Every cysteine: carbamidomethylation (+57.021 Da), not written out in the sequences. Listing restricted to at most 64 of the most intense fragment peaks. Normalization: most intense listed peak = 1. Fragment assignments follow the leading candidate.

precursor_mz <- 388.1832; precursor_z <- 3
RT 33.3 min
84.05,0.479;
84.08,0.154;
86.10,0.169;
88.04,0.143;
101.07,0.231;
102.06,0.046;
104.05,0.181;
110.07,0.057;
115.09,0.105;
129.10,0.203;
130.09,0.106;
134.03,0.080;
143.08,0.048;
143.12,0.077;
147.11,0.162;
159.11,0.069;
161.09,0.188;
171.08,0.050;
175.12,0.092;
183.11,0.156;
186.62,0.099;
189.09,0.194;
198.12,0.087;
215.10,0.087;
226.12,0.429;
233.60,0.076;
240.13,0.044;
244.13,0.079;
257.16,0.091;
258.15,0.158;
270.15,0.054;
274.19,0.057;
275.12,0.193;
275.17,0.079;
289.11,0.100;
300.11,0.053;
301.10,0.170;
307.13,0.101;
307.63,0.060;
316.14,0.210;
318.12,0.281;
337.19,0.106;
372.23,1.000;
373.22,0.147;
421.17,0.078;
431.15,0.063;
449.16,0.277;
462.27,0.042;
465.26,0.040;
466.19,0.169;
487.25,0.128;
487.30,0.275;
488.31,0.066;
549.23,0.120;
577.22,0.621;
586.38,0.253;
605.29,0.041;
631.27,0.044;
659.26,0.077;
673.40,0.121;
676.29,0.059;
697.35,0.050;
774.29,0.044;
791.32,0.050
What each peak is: imm. Q-NH3 (84.05), imm. K-NH3 (84.08), imm. D (88.04), imm. Q (101.07), imm. M (104.05), y1-H2O (129.10), y1-NH3 (130.09), y1 (147.11), y3++ (186.62), y4++ (244.13), y2-H2O (257.16), y2-NH3 (258.15), y2 (275.17), b4++ (289.11), b2-NH3 (300.11), y3 (372.23), b3-NH3 (431.15), y4 (487.25), a4 (549.23), b4 (577.22), b5-NH3 (659.26), b5 (676.29), y6-H2O (697.35), b6-NH3 (774.29), b6 (791.32)
Assignment: CRMQ[Deamidated]VDPQK, 55%; alternatively CR[Deamidated]MQVDPQK, 35%
Species: Mus musculus
Measured neutral mass: 1161.528 Da

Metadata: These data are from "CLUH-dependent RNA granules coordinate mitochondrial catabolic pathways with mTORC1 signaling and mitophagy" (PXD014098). The sample derives from Mus musculus. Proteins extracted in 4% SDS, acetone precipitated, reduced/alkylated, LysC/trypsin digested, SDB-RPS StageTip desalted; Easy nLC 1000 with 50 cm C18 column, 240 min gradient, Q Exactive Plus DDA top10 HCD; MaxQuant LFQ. The sample: material: primary hepatocytes; genotype: liver-specific Cluh knockout. Protein cleavage by trypsin. Fragment ions were generated by HCD.